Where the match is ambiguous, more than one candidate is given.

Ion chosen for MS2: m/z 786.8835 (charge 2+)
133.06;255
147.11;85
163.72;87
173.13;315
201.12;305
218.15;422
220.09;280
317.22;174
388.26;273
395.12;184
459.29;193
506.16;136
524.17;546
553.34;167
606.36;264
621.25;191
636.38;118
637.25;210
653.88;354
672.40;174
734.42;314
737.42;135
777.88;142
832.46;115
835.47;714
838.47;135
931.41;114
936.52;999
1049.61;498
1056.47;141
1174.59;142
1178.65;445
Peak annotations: [(147.11, "y_1 +K"), (218.15, "y_2 +A"), (317.22, "y_3 +V"), (388.26, "y_4 +A"), (459.29, "y_5 +A"), (606.36, "y_6 +F"), (734.42, "y_7 +Q"), (835.47, "y_8 +T"), (936.52, "y_9 +T"), (1049.61, "y_10 +L"), (1178.65, "y_11 +E"), (653.88, "y_12 2+ +K"), (395.12, "b_3 +DC[Trioxidation]K"), (524.17, "b_4 +E"), (637.25, "b_5 +L"), (201.12, "y_2-NH3"), (506.16, "b_4-H2O"), (777.88, "parent-H2O 2+")]
Suggested sequence: DC[Trioxidation]KELTTQFAAVAK (confidence 85%)
Calculated monoisotopic mass: 1571.7501 Da
Precursor mass error: +1.5 ppm
Explained intensity: 73%
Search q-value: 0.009
Order taken from the database: D1-C2

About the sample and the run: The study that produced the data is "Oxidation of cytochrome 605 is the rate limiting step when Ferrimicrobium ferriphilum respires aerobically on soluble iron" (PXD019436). The material is from Ferrimicrobium acidiphilum DSM 19497. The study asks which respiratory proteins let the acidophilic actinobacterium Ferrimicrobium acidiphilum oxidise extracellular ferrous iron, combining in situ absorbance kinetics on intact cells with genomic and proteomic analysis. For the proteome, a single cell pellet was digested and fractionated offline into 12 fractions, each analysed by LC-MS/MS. Recorded for this sample: strain: DSM 19497; material: cells. Digestion: trypsin. Instrument: Orbitrap Fusion (fragmentation by HCD).